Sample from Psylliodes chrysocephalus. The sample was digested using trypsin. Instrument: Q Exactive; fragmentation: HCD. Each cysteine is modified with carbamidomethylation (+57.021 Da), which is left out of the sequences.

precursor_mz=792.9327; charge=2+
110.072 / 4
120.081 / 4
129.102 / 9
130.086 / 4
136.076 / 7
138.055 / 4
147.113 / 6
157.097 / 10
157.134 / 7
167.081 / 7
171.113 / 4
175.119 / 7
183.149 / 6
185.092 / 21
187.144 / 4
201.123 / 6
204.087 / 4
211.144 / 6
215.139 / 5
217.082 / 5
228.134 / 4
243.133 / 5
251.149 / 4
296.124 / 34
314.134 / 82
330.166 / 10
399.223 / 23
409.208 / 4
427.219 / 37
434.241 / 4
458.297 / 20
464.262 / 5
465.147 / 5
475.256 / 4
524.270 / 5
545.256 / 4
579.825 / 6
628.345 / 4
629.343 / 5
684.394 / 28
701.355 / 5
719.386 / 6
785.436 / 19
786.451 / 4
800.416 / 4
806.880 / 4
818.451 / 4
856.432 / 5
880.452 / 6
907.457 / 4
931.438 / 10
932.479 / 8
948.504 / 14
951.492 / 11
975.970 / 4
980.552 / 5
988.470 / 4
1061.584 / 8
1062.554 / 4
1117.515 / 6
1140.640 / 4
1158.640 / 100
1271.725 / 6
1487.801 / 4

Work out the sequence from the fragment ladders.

The 2+ precursor at m/z 792.9327 corresponds to a neutral mass of 1583.851 Da.

y ladder, starting at 19.018 for water plus a proton, read from the C-terminus:
y1 147.113: +128.095 = K
y? 458.297: +311.184 = residues left unassigned
y? 684.394: +226.097 = tentatively E + P, order unknown
y? 785.436: +101.042 = T
y? 948.504: +163.068 = Y
y? 1061.584: +113.080 = L/I
y? 1158.640: +97.056 = P
y? 1271.725: +113.085 = L/I
y? 1487.801: +216.076 = tentatively D + T, or E + S, order unknown
Delta (MH+ - last y): 97.06 = P

b series, read from the N-terminus, beginning at a proton (1.007):
b2 185.092: +184.085 = tentatively P + S, order unknown
b3 314.134: +129.042 = E
b4 427.219: +113.085 = L/I
b5 524.270: +97.051 = P
b7 800.416: +276.146 = tentatively L/I + Y, order unknown

The complement of y 1487.801 lies 87.03 from b 185.092: S

The steps fix PSELPLYT[gap 226.097][gap 311.184]K, where a mass stands for residues that they leave open. Each L may be isoleucine.

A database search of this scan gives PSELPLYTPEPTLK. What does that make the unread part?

226.097 Da is PE, whose residues add up to 226.095.
311.184 Da is PTL, whose residues add up to 311.185.
The peptide's calculated mass is 1583.845 Da.

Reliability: firm, 99%
Labelled peaks: y10 1158.640, b3 314.134, b4 427.219, b3-H2O 296.124, y6 684.394, a4 399.223, b2 185.092, y4 458.297, y7 785.436, y8 948.504, a2 157.097, int(SEL) 330.166, y1-H2O 129.102, y9 1061.584, b2-H2O 167.081, imm(Y) 136.076, y10++ 579.825, y1 147.113, int(LP-CO) 183.149, int(LP) 211.144, y11 1271.725, int(PLYTPE) 701.355, int(EL) 243.133, b5 524.270, int(TL) 215.139, int(SE) 217.082, int(PLYT) 475.256, b4-H2O 409.208, y1-NH3 130.086, y13 1487.801, b7 800.416, y10-H2O 1140.640, int(TL-CO) 187.144